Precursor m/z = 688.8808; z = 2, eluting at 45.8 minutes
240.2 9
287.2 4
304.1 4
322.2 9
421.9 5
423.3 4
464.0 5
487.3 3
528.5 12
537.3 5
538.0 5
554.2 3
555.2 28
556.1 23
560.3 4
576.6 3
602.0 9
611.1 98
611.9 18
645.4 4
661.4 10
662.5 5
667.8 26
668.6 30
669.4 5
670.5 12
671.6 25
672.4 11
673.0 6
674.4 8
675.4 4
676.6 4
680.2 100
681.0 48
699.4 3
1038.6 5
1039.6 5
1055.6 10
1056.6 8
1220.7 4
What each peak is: 287.2 b2-17 | 322.2 y2 | 528.5 b8(2+) or y8-18(2+) | 537.3 y8(2+) | 560.3 b4 | 602.0 b9(2+) | 661.4 y5 | 662.5 y5 13C | 680.2 precursor-18(2+) | 699.4 b5-17 | 1038.6 b8-17 | 1055.6 b8 | 1056.6 b8 13C
Best candidate: FRQQRPLEFR (0.99)
Modified residues: none
Precursor mass error: -0.2 ppm
Share of listed intensity explained: 32%
Bonds covered: 5 of 9
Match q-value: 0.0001
Protein: Myeloid leukemia factor 2 (MLF2, Q15773)
Precursor neutral mass: 1375.747 Da

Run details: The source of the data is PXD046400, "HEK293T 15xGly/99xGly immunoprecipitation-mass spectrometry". The specimen is from Homo sapiens. Proteins were cut into peptides with trypsin. For these measurements the instrument was LTQ Orbitrap Elite and fragmentation was done by CID. MS2 resolution: low (0.5 m/z tolerance).